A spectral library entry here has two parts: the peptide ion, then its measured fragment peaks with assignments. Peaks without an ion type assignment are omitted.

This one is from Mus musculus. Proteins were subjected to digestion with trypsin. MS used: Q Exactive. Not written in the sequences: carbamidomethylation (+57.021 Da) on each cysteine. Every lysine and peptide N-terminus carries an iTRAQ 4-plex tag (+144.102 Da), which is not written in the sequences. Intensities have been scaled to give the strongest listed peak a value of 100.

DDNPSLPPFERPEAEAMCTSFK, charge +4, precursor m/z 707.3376
[104.05, 12] "imm. M"
[120.08, 16] "imm. F"
[133.04, 19] "imm. C(cam)"
[145.11, 11] "intact tag"
[260.14, 8] "b1"
[291.21, 80] "y1"
[375.16, 32] "b2"
[438.28, 61] "y2"
[461.21, 9] "a3"
[472.18, 16] "b3-NH3"
[489.21, 100] "b3"
[525.32, 53] "y3"
[586.26, 20] "b4"
[626.36, 40] "y4"
[645.29, 9] "a5"
[655.28, 72] "b5-H2O"
[673.29, 48] "b5"
[768.37, 31] "b6-H2O"
[917.44, 6] "y6"
[919.94, 12] "b15++"
[955.46, 10] "b16++"
[972.46, 37] "y15++"
[1020.98, 23] "b17++"
Assignment confidence: firm